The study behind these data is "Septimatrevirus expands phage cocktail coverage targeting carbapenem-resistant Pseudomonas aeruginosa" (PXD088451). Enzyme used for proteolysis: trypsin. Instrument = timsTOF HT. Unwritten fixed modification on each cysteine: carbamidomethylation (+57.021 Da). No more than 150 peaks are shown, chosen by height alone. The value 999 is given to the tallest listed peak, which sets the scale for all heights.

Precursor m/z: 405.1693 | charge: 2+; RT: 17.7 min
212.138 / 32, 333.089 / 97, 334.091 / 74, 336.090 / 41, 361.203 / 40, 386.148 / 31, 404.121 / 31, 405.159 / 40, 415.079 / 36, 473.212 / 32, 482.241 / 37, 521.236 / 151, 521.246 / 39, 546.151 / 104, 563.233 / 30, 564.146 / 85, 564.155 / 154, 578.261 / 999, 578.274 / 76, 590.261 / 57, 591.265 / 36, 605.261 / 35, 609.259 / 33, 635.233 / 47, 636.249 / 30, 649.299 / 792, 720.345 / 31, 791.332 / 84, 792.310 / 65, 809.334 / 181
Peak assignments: 521.236 y4, 578.261 y5, 649.299 y6, 564.155 b5, 809.334 parent, 333.089 GCD internal, 404.121 AGCD internal
Possible identities:
- CAGCDVK [0.99]
Formula: C30H52N10O12S2
Share of listed intensity explained: 68%
Protein: Uncharacterized protein (A0A6M4B741)
Location: 494-500
Peptide ends: one end was not made by the enzyme
Order taken from the database: C4-D5, V6-K7